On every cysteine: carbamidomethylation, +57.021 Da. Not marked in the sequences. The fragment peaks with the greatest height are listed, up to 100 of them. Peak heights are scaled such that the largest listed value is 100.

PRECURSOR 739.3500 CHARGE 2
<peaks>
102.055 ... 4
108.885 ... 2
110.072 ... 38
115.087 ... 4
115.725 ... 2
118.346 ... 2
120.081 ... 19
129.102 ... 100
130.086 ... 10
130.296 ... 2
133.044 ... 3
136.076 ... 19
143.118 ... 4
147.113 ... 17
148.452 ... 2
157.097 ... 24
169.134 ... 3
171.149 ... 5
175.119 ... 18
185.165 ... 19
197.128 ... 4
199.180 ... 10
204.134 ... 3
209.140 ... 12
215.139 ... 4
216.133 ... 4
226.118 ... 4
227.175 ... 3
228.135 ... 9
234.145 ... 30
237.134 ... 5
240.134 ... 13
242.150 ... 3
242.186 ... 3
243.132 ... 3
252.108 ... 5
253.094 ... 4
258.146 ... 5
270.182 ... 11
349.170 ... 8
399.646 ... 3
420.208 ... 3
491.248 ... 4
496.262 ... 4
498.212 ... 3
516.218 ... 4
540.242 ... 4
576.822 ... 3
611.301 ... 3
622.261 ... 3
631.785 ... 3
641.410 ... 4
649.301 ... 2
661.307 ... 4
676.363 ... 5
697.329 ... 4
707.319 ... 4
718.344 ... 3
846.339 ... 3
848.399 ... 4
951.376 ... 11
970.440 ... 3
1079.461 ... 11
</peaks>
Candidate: [Carbamyl]-LLEKEDSEAADSK (0.90)
Modifications: carbamylation on the N-terminus
Formula: C60H100N16O27
Share of listed intensity explained: 51%
Backbone bonds with an ion: 10 of 12
Protein: Beta/gamma crystallin domain-containing protein 1 (CRYBG1, Q9Y4K1)
Protein positions: 812-824
Protein's organism: Homo sapiens
Observed mass: 1476.685 Da
Peak labels: {"immonium E": 102.055, "a1": 129.102, "y1-NH3": 130.086, "y1": 147.113, "b1": 157.097, "int(LE-CO)": 215.139, "y2-H2O": 216.133, "y2": 234.145, "int(EK-H2O)": 240.134, "a2": 242.186, "int(LE)": 243.132, "int(EK)": 258.146, "b2": 270.182, "y3": 349.170, "y4": 420.208, "y5": 491.248, "y10^2+": 540.242, "y12^2+": 661.307, "y7": 707.319, "y9": 951.376, "b8-NH3": 970.440}

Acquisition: Organism(s): Homo sapiens. The sample: material: lung tissue; clinical group: lung squamous cell carcinoma tumor; method: label-free LC-MS/MS, Q Exactive, basic reversed-phase fractionation; fraction: bRPLC fraction 07. Digest: trypsin. The method of fragmentation was HCD.